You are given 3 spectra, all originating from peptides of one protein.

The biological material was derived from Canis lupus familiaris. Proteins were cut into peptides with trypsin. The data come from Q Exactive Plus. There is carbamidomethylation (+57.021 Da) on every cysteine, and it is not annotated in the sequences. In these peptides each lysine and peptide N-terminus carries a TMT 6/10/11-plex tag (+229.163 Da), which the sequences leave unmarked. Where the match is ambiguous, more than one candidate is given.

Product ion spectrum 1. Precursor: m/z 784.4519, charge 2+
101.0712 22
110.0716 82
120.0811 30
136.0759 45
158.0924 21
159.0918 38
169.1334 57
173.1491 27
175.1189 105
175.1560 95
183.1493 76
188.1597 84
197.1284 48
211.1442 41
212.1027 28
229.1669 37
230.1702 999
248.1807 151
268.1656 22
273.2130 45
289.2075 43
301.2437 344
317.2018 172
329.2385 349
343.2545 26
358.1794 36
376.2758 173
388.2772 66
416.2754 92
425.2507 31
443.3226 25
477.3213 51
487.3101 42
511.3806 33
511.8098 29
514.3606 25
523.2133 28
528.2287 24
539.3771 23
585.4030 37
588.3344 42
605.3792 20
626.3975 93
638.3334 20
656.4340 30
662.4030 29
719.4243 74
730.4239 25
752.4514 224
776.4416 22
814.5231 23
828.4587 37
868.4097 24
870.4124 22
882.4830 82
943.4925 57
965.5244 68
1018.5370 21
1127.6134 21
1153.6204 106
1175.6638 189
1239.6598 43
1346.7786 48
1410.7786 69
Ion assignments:
y1+ +K 376.2758
y2+ +T 477.3213
y3+ +Q 605.3792
y4+ +G 662.4030
y5+ +G 719.4243
y6+ +Y 882.4830
y9+ +PIM(+15.99) 1239.6598
b1+ +V 329.2385
b3+ +PI 539.3771
y7-CH4SO+ 965.5244
y9-CH4SO+ 1175.6638
a1+ 301.2437
a3+ 511.3806
precursor-CH4SO++ 752.4514
internal PIM(+15.99) 358.1794
immonium Q 101.0712
immonium Y 136.0759
tag ion 230.1702
Plausible peptides:
1. VPIM(+15.99)YGGQTK	99%

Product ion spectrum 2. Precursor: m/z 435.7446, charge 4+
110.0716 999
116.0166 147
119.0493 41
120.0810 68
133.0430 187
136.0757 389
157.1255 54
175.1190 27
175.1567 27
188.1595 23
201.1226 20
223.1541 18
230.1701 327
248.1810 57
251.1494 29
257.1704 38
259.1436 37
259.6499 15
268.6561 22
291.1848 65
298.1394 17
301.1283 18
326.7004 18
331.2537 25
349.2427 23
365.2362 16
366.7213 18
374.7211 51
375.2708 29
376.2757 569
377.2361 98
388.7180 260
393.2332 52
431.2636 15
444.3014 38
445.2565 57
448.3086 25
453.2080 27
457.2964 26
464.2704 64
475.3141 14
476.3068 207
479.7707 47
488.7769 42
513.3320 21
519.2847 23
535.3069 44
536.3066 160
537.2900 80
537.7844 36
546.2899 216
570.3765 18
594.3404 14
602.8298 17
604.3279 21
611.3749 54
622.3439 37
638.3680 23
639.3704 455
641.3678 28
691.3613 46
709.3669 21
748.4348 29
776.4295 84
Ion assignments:
y1+ +K 376.2757
y2+ +C 536.3066
y2++ 268.6561
b1+ +F 377.2361
b2+ +V 476.3068
b3+ +Y 639.3704
b4+ +H 776.4295
b4++ 388.7180
b5++ +L 445.2565
b6++ +S 488.7769
b7++ +D 546.2899
b8++ +L 602.8298
y2-NH3+ 519.2847
b6-H2O++ 479.7707
b7-H2O++ 537.2900
a1+ 349.2427
a2+ 448.3086
a3+ 611.3749
a4+ 748.4348
internal LS 201.1226
internal HL-CO 223.1541
internal HL 251.1494
internal YH 301.1283
internal HLSD 453.2080
immonium H 110.0716
immonium F 120.0810
immonium C(cam) 133.0430
immonium Y 136.0757
tag ion 230.1701
Plausible peptides:
1. FVYHLSDLCK	99%

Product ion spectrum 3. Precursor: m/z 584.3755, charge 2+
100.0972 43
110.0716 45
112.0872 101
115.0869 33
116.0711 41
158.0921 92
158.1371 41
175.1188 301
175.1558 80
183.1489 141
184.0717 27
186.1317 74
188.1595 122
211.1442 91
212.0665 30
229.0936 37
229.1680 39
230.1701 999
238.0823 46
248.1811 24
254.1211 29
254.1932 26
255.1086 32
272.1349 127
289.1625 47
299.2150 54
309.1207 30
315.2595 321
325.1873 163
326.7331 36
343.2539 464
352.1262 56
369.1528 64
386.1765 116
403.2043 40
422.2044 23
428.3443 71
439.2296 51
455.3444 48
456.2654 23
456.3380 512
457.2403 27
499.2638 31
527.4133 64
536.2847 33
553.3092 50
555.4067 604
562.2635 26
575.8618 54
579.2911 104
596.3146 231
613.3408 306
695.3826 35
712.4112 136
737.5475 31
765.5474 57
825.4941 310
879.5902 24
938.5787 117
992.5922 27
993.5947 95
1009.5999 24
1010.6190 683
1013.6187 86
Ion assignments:
y1+ +R 175.1188
y2+ +N 289.1625
y3+ +N 403.2043
y5+ +PL 613.3408
y6+ +V 712.4112
y7+ +I 825.4941
b1+ +I 343.2539
b2+ +I 456.3380
b3+ +V 555.4067
b5+ +PL 765.5474
b6+ +N 879.5902
y1-NH3+ 158.0921
y2-NH3+ 272.1349
y3-NH3+ 386.1765
y4-NH3+ 499.2638
y5-NH3+ 596.3146
y6-NH3+ 695.3826
a1+ 315.2595
a2+ 428.3443
a3+ 527.4133
a5+ 737.5475
precursor-NH3++ 575.8618
internal PL-CO 183.1489
internal PL 211.1442
internal NN 229.0936
internal PLN 325.1873
internal PLNN 439.2296
immonium R-NH3 112.0872
tag ion 230.1701
Plausible peptides:
1. IIVPLNNR	99%

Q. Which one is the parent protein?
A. Joining chain of multimeric IgA and IgM (JCHAIN, A0A8C0Q3V1).

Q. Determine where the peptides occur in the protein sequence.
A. IIVPLNNR (64-71), FVYHLSDLCK (85-94), VPIMYGGQTK (136-145).

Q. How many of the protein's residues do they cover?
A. Sequence coverage is 18% (28 of 159 residues).